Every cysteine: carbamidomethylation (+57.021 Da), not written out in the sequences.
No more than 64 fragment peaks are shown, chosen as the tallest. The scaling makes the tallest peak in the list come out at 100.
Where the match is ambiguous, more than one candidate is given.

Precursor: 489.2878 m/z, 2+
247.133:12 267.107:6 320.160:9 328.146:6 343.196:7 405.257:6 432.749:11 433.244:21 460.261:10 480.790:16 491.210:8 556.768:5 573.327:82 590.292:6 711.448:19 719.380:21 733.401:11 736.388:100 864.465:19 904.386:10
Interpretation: IKYPTEVK (highly likely, 90%)
Modified residues: none
Chemical formula: C46H76N10O13
Monoisotopic mass: 976.5593 Da
Precursor mass error: +1.8 ppm
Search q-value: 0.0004
Source protein: Probable potassium transport system protein Kup (kup, A5FAI5)
Residues: 330-337
Observed mass: 976.561 Da
Residues whose order the peaks leave open: P4-K8
Assignments:
247.133 12 unassigned
267.107 6 unassigned
320.160 9 unassigned
328.146 6 unassigned
343.196 7 unassigned
405.257 6 b3
432.749 11 y7++
433.244 21 unassigned
460.261 10 unassigned
480.790 16 unassigned
491.210 8 unassigned
556.768 5 unassigned
573.327 82 y5
590.292 6 unassigned
711.448 19 unassigned
719.380 21 unassigned
733.401 11 unassigned
736.388 100 y6
864.465 19 y7
904.386 10 unassigned

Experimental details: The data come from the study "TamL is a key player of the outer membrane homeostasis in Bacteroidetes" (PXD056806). The sample was obtained from Flavobacterium johnsoniae. Experimental condition: medium: CYE medium. Digestion enzyme: trypsin. Spectra from timsTOF Pro.